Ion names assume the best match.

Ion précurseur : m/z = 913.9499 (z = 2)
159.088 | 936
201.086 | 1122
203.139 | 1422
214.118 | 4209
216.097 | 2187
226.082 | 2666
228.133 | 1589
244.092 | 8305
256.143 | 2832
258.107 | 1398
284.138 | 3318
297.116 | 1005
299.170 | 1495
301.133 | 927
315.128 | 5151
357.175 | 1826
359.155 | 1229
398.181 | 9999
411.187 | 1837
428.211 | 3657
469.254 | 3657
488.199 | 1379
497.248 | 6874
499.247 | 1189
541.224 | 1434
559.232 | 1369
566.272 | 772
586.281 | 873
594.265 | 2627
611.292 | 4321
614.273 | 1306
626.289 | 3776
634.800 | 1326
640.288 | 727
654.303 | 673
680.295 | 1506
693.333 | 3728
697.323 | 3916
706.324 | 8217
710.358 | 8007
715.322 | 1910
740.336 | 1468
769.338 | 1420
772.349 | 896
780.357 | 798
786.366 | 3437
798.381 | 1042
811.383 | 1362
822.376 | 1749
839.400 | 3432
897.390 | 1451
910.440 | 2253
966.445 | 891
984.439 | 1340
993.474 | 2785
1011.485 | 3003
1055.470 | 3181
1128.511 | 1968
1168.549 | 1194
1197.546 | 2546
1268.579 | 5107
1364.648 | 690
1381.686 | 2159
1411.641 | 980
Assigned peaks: 203.139 -> y2, 214.118 -> b2, 497.248 -> b4, 611.292 -> b5, 710.358 -> b6, 839.400 -> b7, 910.440 -> b8, 1011.485 -> b9, 1197.546 -> b11, 1268.579 -> b12, 1381.686 -> b13, 428.211 -> y4-H2O, 594.265 -> b5-NH3, 693.333 -> b6-NH3, 822.376 -> b7-NH3, 993.474 -> b9-H2O, 1364.648 -> b13-NH3, 469.254 -> a4, 258.107 -> int GEA, 297.116 -> int NEA-H2O, 299.170 -> int ALN, 315.128 -> int NEA, 357.175 -> int LNE, 359.155 -> int EATG, 398.181 -> int NPW, 626.289 -> int PWNVE, 697.323 -> int PWNVEA
Leading candidate: VNPWNVEATGEALNEAL - 0.99
Chemical formula: C80H123N21O28; Precursor error: +0.3 ppm; Intensity explained: 57%; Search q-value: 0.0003; From protein: Probable alpha,alpha-trehalose-phosphate synthase [UDP-forming] 7 (TPS7, Q9LMI0); Protein positions: 488-504; Species: Arabidopsis thaliana; Neutral mass: 1825.885 Da; Specificity: one end was not made by the enzyme

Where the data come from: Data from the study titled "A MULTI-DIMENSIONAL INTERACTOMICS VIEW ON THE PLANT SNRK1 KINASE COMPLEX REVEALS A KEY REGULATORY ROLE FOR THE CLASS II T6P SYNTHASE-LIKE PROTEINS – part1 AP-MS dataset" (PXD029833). Biological source: Arabidopsis thaliana. Digestion: trypsin.